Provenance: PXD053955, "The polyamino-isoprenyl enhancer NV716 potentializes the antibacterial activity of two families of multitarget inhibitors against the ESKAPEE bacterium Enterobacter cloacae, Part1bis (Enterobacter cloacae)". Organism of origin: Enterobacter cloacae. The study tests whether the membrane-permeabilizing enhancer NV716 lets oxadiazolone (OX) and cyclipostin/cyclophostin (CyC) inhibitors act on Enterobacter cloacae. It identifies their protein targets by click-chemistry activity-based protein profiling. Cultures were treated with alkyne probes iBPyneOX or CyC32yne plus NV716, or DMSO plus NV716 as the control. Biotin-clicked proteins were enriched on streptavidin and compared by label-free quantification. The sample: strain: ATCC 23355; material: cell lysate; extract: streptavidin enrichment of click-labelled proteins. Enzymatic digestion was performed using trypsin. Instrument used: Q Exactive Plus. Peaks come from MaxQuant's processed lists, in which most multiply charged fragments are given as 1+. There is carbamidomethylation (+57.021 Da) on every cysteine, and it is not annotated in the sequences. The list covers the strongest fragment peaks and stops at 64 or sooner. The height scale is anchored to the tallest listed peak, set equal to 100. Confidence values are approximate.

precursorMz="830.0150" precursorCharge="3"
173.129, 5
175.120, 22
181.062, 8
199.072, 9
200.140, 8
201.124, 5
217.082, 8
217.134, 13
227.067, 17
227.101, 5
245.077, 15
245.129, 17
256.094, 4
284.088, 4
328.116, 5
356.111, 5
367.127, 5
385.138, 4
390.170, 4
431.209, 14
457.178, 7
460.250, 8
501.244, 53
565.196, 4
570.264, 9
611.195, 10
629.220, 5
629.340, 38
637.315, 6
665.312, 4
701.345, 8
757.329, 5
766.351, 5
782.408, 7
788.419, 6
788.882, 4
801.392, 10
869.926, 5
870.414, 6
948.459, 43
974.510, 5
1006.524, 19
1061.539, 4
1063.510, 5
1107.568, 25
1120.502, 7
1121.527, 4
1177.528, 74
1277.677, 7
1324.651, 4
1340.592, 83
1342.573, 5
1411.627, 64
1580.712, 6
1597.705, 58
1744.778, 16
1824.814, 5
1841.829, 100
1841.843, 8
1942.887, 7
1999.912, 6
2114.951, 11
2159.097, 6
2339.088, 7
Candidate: EDEN(+0.98)GTPFWAYGGDFGDKPNDR
P(correct): 0.98
Modified residues: deamidation on N4 | Calculated mass: 2487.0251 Da | Error: -0.8 ppm | Intensity explained: 72% | Organism: Enterobacter cloacae | Precursor neutral mass: 2487.023 Da
Assignments: {"y1": 175.120, "a2": 217.082, "int. PF-28": 217.134, "b2-18": 227.067, "b2": 245.077, "int. PF": 245.129, "b3-18": 356.111, "int. PFW": 431.209, "y4": 501.244, "y5": 629.340, "int. PFWAY": 665.312, "y7": 801.392, "y8": 948.459, "y10": 1120.502, "y11": 1177.528, "y12": 1340.592, "y13": 1411.627, "y14": 1597.705, "y15": 1744.778, "y16-17": 1824.814, "y16": 1841.829, "y17": 1942.887, "y18": 1999.912, "y19": 2114.951}